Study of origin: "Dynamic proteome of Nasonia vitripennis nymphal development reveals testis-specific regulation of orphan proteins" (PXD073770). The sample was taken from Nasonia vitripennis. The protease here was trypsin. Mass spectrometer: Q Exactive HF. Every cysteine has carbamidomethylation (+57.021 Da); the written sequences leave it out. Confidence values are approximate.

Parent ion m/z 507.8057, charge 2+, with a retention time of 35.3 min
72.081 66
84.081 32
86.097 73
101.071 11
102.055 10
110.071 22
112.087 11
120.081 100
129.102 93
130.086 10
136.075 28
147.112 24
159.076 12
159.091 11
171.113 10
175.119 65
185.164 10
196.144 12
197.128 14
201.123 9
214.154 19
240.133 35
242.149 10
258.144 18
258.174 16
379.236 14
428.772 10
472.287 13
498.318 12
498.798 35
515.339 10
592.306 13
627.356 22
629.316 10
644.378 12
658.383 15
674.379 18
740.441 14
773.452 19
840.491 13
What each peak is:
- 72.081: immonium V
- 86.097: immonium L/I
- 102.055: immonium E
- 112.087: immonium R-NH3
- 159.076: b2
- 175.119: y1
- 240.133: b3-H2O
- 258.144: b3
- 258.174: y4++
- 379.236: y6++
- 428.772: y7++
- 472.287: y8++
- 498.318: y4-NH3
- 498.798: p-H2O++
- 515.339: y4
- 627.356: y5-NH3
- 644.378: y5
- 740.441: y6-NH3
- 840.491: b8
Candidate: ASVIEALRR
Probability: 0.99
PTMs: none
Formula: C43H79N15O13
Precursor error: -1.3 ppm
Backbone bonds with an ion: 6 of 8
Source protein: Large ribosomal subunit protein uL16 (100120189, A0A7M7GGK3)
Residues: 146-154
Protein's organism: Nasonia vitripennis
Observed mass: 1013.597 Da